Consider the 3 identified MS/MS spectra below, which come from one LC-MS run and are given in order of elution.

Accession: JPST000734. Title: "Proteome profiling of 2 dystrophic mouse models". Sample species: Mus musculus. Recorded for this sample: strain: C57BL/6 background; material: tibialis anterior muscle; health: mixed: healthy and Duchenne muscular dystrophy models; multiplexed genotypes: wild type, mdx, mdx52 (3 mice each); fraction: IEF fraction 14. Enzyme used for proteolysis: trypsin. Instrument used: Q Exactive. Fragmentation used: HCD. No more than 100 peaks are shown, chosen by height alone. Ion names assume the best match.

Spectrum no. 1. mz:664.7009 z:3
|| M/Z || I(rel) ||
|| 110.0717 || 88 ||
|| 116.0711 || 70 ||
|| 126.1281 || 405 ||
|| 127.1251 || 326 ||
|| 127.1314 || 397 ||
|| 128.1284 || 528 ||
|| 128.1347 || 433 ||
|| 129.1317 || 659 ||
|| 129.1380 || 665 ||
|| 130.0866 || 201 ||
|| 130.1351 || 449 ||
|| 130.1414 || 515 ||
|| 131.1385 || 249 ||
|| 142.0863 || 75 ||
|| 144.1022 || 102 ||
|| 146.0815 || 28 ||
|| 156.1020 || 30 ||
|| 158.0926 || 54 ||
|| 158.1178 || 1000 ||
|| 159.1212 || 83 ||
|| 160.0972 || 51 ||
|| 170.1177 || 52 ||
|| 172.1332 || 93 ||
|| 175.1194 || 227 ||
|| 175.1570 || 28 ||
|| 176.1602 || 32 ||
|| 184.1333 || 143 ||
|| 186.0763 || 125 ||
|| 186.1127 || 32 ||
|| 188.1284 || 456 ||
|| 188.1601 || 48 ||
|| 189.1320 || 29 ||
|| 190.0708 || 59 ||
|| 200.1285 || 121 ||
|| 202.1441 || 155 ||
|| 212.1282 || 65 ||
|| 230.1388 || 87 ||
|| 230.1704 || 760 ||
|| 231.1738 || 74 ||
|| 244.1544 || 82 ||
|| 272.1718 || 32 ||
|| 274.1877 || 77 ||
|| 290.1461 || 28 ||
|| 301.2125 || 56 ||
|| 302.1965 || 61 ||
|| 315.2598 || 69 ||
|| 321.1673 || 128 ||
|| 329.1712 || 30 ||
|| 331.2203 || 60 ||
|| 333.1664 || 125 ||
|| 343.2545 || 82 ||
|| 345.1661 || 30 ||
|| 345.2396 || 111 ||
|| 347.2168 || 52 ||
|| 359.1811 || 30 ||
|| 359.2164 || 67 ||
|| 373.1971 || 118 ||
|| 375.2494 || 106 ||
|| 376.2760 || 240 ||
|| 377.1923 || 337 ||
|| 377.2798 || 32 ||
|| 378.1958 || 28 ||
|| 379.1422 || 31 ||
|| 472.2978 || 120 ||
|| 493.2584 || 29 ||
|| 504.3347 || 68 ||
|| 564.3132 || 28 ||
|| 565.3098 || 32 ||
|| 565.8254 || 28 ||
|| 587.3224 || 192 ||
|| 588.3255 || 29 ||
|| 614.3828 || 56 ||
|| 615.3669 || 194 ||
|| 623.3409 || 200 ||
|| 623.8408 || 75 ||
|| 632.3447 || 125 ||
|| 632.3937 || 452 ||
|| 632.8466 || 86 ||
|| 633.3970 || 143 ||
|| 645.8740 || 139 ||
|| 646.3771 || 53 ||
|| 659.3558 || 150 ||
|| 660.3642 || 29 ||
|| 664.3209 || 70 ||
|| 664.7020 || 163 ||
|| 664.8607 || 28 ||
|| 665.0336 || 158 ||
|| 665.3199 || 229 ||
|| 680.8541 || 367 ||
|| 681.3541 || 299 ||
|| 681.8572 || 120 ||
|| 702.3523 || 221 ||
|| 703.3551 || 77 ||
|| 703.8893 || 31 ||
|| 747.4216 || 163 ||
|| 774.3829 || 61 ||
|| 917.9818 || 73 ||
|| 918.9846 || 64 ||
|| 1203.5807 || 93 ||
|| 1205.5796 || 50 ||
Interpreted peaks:
376.2760  y1 +K(tmt)
504.3347  y2 +Q
632.3937  y3 +Q
747.4216  y4 +N(deam)
645.8740  y7^2+ +AK(tmt)D
343.2545  b1 +(tmt)-L
472.2978  b2 +E
587.3224  b3 +D
702.3523  b4 +D
565.8254  b6^2+ +AK(tmt)
623.3409  b7^2+ +D
680.8541  b8^2+ +N(deam)
244.1544  y2-17^2+
614.3828  y3-18
615.3669  y3-17
315.2598  a1
664.7020  p^3+
659.3558  int. DDAK(tmt)
230.1704  whole tag
126.1281  reporter
127.1251  reporter
127.1314  reporter
128.1284  reporter
128.1347  reporter
129.1317  reporter
129.1380  reporter
130.1351  reporter
130.1414  reporter
131.1385  reporter
231.1738  whole tag 13C
377.2798  y1 13C
588.3255  b3 13C
623.8408  b7^2+ 13C
633.3970  y3 13C
646.3771  y7^2+ 13C
660.3642  int. DDAK(tmt) 13C
665.0336  p^3+ 13C
681.3541  b8^2+ 13C
681.8572  b8^2+ 13C2
703.3551  b4 13C
Top candidate: (tmt)-LEDDAK(tmt)DN(deam)QQK(tmt)
Confidence: 0.99
Calculated mass: 1991.0780 Da | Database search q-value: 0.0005 | Order taken from the database: A5-K6

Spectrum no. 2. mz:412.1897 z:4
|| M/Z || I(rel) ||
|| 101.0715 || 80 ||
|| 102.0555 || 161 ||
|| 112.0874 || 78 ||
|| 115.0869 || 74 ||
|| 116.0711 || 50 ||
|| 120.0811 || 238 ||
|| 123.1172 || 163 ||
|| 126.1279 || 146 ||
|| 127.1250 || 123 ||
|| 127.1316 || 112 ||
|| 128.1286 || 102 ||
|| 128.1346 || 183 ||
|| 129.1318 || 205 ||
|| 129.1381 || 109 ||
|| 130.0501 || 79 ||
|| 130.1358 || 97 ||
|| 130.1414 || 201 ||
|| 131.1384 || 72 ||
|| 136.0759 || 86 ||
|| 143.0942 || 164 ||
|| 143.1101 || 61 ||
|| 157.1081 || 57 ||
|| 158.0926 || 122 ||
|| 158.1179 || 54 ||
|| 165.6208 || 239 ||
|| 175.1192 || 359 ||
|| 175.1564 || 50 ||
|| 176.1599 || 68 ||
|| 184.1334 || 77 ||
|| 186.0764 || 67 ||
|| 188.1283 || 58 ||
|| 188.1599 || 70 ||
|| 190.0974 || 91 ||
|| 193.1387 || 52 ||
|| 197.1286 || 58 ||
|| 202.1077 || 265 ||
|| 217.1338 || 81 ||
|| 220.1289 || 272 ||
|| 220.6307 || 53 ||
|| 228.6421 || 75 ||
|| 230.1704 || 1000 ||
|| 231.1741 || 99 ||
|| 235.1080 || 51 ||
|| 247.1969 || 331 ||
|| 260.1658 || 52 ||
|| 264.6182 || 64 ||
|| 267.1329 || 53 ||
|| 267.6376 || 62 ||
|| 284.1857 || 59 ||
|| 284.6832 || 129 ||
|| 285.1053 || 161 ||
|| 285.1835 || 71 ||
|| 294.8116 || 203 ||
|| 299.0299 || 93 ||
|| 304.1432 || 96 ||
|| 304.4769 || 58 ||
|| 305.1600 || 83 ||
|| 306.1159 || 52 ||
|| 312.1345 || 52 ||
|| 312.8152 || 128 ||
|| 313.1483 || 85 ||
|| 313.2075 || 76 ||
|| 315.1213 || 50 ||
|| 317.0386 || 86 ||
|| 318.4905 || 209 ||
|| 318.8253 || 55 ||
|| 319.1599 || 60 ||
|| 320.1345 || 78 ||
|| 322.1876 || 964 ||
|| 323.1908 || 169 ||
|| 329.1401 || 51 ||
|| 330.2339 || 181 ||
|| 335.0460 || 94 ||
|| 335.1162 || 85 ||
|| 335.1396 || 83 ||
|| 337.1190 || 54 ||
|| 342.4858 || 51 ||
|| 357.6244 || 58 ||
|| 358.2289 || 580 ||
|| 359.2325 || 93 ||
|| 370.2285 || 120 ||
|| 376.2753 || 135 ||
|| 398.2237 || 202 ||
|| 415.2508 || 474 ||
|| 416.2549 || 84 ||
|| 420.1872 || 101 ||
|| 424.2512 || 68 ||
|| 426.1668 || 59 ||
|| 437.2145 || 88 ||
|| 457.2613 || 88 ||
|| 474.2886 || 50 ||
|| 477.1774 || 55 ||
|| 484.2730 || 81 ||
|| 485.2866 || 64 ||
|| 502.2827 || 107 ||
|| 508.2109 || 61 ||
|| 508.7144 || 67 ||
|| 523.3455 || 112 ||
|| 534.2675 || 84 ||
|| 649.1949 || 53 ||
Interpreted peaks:
175.1192  y1 +R
322.1876  y2 +F
437.2145  y3 +D
534.2675  y4 +P
267.6376  y4^2+
508.2109  y8^2+
358.2289  b1 +(tmt)-Q
415.2508  b2 +G
502.2827  b3 +S
157.1081  y1-18
158.0926  y1-17
305.1600  y2-17
420.1872  y3-17
398.2237  b2-17
484.2730  b3-18
330.2339  a1
474.2886  a3
101.0715  imm. Q
102.0555  imm. E
112.0874  imm. R-17
120.0811  imm. F
230.1704  whole tag
126.1279  reporter
127.1250  reporter
127.1316  reporter
128.1286  reporter
128.1346  reporter
129.1318  reporter
129.1381  reporter
130.1358  reporter
130.1414  reporter
131.1384  reporter
231.1741  whole tag 13C
323.1908  y2 13C
359.2325  b1 13C
416.2549  b2 13C
508.7144  y8^2+ 13C
Top candidate: (tmt)-QGSEIQDSPDFR plus a calcium ion in place of two protons (+37.947 Da), site not determined
Confidence: 0.90

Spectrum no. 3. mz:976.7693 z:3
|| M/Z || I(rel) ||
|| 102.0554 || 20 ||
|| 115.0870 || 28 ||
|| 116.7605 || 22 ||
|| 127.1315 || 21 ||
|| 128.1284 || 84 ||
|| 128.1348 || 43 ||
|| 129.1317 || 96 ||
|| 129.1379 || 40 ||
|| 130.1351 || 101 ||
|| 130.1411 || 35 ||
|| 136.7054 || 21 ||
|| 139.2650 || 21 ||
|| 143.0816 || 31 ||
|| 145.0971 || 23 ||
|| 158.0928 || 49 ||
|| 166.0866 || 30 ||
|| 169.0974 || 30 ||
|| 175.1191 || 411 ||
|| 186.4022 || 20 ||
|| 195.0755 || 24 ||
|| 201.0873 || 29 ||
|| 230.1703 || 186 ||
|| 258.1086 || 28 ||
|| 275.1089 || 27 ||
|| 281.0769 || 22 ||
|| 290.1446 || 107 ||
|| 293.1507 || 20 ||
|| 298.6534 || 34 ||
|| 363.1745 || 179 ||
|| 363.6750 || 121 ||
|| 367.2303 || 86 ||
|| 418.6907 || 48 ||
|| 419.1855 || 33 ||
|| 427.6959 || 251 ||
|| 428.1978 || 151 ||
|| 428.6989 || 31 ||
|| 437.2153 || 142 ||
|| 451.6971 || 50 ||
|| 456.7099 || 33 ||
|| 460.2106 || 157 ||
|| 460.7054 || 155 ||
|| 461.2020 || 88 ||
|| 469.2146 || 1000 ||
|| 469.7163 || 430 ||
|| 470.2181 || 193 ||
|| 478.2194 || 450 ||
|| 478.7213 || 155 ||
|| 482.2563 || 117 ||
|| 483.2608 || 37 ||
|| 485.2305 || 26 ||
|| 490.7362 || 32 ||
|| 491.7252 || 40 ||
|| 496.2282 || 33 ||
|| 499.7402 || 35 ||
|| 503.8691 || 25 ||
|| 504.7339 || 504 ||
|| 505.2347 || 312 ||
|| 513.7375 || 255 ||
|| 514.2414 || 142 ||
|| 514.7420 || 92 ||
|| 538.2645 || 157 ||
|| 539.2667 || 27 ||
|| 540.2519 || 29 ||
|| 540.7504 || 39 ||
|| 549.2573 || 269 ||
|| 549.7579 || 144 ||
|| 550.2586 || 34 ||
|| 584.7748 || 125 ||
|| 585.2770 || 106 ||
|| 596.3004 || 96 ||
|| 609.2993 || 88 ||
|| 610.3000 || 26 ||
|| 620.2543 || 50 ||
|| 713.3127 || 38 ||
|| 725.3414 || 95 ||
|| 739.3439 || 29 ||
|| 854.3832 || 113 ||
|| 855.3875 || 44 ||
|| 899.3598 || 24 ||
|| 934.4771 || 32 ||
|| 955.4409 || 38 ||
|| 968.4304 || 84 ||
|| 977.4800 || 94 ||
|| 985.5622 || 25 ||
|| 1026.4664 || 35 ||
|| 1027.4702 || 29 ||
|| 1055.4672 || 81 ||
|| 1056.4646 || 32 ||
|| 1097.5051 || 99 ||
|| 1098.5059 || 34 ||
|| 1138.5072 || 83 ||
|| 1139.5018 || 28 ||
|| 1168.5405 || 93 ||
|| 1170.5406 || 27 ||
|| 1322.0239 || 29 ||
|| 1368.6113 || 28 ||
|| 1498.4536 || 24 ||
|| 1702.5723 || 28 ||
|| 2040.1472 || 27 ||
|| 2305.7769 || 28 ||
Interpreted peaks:
175.1191  y1 +R
290.1446  y2 +D
437.2153  y3 +F
538.2645  y4 +T
609.2993  y5 +A
968.4304  y8 +TEE
1055.4672  y9 +S
367.2303  b1 +(tmt)-H
482.2563  b2 +D
596.3004  b3 +N
298.6534  b3^2+
725.3414  b4 +E
363.1745  b4^2+
854.3832  b5 +E
427.6959  b5^2+
955.4409  b6 +T
478.2194  b6^2+
1026.4664  b7 +A
513.7375  b7^2+
1097.5051  b8 +A
549.2573  b8^2+
1168.5405  b9 +A
584.7748  b9^2+
1368.6113  b11 +AE
158.0928  y1-17
1138.5072  y10-64
418.6907  b5-18^2+
419.1855  b5-17^2+
469.2146  b6-18^2+
504.7339  b7-18^2+
540.2519  b8-18^2+
115.0870  int. AA-28
143.0816  int. AA
201.0873  int. AE
258.1086  int. AEG
102.0554  imm. E
230.1703  whole tag
127.1315  reporter
128.1284  reporter
128.1348  reporter
129.1317  reporter
129.1379  reporter
130.1351  reporter
130.1411  reporter
363.6750  b4^2+ 13C
428.1978  b5^2+ 13C
428.6989  b5^2+ 13C2
469.7163  b6-18^2+ 13C
470.2181  b6-18^2+ 13C2
478.7213  b6^2+ 13C
483.2608  b2 13C
505.2347  b7-18^2+ 13C
514.2414  b7^2+ 13C
514.7420  b7^2+ 13C2
539.2667  y4 13C
540.7504  b8-18^2+ 13C
549.7579  b8^2+ 13C
550.2586  b8^2+ 13C2
585.2770  b9^2+ 13C
610.3000  y5 13C
855.3875  b5 13C
1027.4702  b7 13C
1056.4646  y9 13C
1098.5059  b8 13C
1139.5018  y10-64 13C
Top candidate: (tmt)-HDNEETAAAAEGSNVM(ox)STEEATFDR as its M+1 isotope
Confidence: 0.99
Calculated mass: 2926.2726 Da | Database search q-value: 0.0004 | Order taken from the database: A10-E11, G12-M16, T18-E20